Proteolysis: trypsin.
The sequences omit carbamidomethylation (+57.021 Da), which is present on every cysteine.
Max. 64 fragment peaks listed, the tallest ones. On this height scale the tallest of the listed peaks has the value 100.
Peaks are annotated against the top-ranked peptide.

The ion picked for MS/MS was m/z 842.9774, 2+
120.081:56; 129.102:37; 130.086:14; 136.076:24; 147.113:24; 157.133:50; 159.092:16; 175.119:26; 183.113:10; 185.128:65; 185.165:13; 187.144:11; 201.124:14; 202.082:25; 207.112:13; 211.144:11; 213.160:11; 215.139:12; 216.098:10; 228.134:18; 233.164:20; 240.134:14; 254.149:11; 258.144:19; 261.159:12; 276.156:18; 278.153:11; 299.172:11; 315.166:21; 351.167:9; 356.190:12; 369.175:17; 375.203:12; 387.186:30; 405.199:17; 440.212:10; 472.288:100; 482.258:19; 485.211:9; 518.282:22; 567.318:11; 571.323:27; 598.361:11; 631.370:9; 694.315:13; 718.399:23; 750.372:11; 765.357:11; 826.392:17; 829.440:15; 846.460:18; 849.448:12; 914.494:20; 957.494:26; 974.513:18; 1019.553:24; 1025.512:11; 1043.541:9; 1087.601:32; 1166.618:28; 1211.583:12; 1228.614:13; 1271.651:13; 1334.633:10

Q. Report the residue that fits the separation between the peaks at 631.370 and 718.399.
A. The distance between the peaks is 87.029, which fits the residue mass of serine (S), 87.032.

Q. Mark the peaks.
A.
147.113  y1 +K
276.156  y2 +E
405.199  y3 +E
518.282  y4 +I
631.370  y5 +L
718.399  y6 +S
846.460  y7 +Q
974.513  y8 +Q
1087.601  y9 +L
185.128  b2 +AL
598.361  b6
129.102  y1-H2O
130.086  y1-NH3
258.144  y2-H2O
387.186  y3-H2O
957.494  y8-NH3
157.133  a2
315.166  int. SNL

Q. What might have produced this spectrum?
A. ALVSNLLQQSLIEEK
Posterior probability: 99%

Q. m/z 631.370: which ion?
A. The identity of the m/z 631.370 peak is y5: the last 5 residues (LIEEK), charge 1+.

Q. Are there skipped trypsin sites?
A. None.

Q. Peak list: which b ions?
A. b2 and b6.